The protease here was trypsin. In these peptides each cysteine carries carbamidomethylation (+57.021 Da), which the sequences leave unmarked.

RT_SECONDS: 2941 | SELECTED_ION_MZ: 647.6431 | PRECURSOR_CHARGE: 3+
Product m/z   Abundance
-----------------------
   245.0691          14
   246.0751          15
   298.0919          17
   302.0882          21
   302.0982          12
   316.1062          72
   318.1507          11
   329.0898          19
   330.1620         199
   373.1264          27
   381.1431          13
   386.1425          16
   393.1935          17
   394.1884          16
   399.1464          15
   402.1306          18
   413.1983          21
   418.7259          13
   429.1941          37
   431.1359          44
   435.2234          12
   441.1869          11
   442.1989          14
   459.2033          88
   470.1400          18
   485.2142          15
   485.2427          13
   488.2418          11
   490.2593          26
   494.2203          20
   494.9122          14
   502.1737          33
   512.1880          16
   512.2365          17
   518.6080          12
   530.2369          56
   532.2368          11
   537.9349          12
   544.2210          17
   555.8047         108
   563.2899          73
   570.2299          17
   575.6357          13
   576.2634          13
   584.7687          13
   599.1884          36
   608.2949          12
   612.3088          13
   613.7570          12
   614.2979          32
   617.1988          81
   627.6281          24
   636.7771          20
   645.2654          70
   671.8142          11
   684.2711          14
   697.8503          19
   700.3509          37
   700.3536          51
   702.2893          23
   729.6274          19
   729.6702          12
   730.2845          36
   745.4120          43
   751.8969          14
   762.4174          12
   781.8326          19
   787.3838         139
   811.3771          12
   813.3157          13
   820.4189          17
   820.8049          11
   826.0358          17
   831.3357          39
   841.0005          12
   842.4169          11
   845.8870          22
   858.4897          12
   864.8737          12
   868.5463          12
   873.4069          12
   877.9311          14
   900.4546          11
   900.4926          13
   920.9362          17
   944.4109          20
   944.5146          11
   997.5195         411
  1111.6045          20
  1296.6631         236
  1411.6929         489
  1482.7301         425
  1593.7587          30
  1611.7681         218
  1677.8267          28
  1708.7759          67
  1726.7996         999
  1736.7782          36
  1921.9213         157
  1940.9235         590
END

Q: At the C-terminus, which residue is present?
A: R, that is, arginine.

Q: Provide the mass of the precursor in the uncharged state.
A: Result 1939.907 Da; calc: (m/z − 1.00728) × 3.

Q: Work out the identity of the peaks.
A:
* 1726.7996 = y16
* 1940.9235 = precursor
* 1411.6929 = y13
* 1482.7301 = y14
* 997.5195 = y9
* 1296.6631 = y12
* 1611.7681 = y15
* 330.1620 = b3
* 787.3838 = y7
* 555.8047 = y10++
* 459.2033 = b4
* 563.2899 = y5
* 645.2654 = b6
* 1708.7759 = y16-H2O
* 530.2369 = b5
* 700.3536 = y6
* 431.1359 = internal DEAD
* 831.3357 = b8
* 429.1941 = internal LDEA
* 1593.7587 = y15-H2O
* 490.2593 = y9-H2O++
* 702.2893 = b7
* 944.4109 = b9
* 697.8503 = y13-NH3++
* 393.1935 = y3
* 512.2365 = b5-H2O
* 394.1884 = y7++
* 684.2711 = b7-H2O
* 813.3157 = b8-H2O
* 302.0982 = internal DGE
* 900.4546 = y8
* 441.1869 = b4-H2O

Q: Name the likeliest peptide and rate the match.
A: TLDEADGEIPLSHGIMSR 99%

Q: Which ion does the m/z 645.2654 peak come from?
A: The peak at m/z 645.2654 is b6: the first 6 residues (TLDEAD), charge 1+.

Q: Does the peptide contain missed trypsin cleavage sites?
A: Count: 0.

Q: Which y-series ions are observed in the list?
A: y3, y5, y6, y7, y8, y9, y10, y12, y13, y14, y15 and y16.

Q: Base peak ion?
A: m/z 1726.7996 is assigned as y16, that is, the last 16 residues (DEADGEIPLSHGIMSR), charge 1+.